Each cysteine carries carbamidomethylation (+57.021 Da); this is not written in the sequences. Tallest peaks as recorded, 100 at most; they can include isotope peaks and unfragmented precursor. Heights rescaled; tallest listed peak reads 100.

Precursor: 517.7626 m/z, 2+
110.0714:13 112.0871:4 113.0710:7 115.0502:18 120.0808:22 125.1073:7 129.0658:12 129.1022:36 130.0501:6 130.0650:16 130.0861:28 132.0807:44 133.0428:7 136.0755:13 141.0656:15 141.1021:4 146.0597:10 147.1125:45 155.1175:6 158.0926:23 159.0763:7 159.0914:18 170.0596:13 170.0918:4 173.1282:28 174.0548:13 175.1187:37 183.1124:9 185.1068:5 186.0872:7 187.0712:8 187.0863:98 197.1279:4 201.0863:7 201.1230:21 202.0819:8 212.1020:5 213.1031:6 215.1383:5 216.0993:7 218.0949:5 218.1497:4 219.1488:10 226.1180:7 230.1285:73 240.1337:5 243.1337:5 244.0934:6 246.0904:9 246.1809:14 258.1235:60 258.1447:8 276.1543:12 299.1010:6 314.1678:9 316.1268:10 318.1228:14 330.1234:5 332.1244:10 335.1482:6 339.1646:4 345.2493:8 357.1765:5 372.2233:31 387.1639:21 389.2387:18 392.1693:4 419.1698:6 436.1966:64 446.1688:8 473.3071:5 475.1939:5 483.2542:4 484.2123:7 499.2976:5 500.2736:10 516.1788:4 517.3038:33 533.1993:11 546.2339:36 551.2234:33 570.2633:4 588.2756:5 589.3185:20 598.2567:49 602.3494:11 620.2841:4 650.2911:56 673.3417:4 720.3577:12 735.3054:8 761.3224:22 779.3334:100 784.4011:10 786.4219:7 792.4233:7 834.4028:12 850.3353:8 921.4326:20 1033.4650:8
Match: LSNMAELEK
Conf.: near certain, 99%
Mods: none; Elemental formula: C43H75N11O16S; Theoretical neutral mass: 1033.5114 Da; Mass error: -0.7 ppm; Cleavages seen: 7 of 8; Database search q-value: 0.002; Measured neutral mass: 1033.511 Da
Interpreted peaks:
y1-H2O 129.1022
y1-NH3 130.0861
y1 147.1125
a2 173.1282
b2-H2O 183.1124
b2 201.1230
y2-H2O 258.1447
y2 276.1543
y3 389.2387
y4-H2O 500.2736
y5 589.3185
y6 720.3577
y7 834.4028
y8 921.4326

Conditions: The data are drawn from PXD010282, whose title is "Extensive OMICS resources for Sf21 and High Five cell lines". Species in the dataset: Spodoptera frugiperda and Trichoplusia ni. Peptides were generated by digestion with trypsin. The software merged each recognised isotope cluster into one peak at charge 1.